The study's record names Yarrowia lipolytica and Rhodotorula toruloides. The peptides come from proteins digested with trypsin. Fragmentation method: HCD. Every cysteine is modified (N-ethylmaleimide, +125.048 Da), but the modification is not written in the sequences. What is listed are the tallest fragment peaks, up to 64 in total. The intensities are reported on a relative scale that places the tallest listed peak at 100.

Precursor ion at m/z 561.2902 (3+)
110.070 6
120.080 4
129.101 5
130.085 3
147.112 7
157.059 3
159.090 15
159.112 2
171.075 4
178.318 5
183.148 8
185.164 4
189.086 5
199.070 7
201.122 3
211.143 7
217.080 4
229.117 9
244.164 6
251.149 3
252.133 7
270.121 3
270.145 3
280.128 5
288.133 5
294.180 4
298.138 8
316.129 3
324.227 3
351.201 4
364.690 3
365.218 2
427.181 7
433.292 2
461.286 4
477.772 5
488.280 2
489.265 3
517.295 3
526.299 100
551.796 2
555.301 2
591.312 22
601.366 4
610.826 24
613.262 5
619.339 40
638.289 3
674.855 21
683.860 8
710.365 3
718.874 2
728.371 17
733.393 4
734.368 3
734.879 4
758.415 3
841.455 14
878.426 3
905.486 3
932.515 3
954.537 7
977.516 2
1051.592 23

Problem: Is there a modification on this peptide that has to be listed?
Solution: No, none.

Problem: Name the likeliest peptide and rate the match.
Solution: ESVEWPLLHPEAFK
Certainty: 99%

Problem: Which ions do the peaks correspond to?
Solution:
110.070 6 imm H
120.080 4 imm F
129.101 5 y1-H2O
130.085 3 y1-NH3
147.112 7 y1
157.059 3 unknown
159.090 15 imm W
159.112 2 unknown
171.075 4 unknown
178.318 5 unknown
183.148 8 int. PL-CO
185.164 4 unknown
189.086 5 a2
199.070 7 b2-H2O
201.122 3 int. VE-CO
211.143 7 int. PL
217.080 4 b2
229.117 9 int. VE
244.164 6 unknown
251.149 3 int. LH
252.133 7 unknown
270.121 3 unknown
270.145 3 unknown
280.128 5 unknown
288.133 5 int. EW-CO
294.180 4 y2
298.138 8 b3-H2O
316.129 3 int. EW
324.227 3 int. PLL
351.201 4 unknown
364.690 3 y6++
365.218 2 y3
427.181 7 b4-H2O
433.292 2 unknown
461.286 4 int. PLLH
477.772 5 y8++
488.280 2 unknown
489.265 3 y12+++
517.295 3 y9-H2O++
526.299 100 y9++
551.796 2 unknown
555.301 2 unknown
591.312 22 y5
601.366 4 unknown
610.826 24 y10-NH3++
613.262 5 b5-H2O
619.339 40 y10++
638.289 3 unknown
674.855 21 y11-H2O++
683.860 8 y11++
710.365 3 y6-H2O
718.874 2 unknown
728.371 17 y6
733.393 4 y12++
734.368 3 unknown
734.879 4 unknown
758.415 3 unknown
841.455 14 y7
878.426 3 unknown
905.486 3 unknown
932.515 3 unknown
954.537 7 y8
977.516 2 unknown
1051.592 23 y9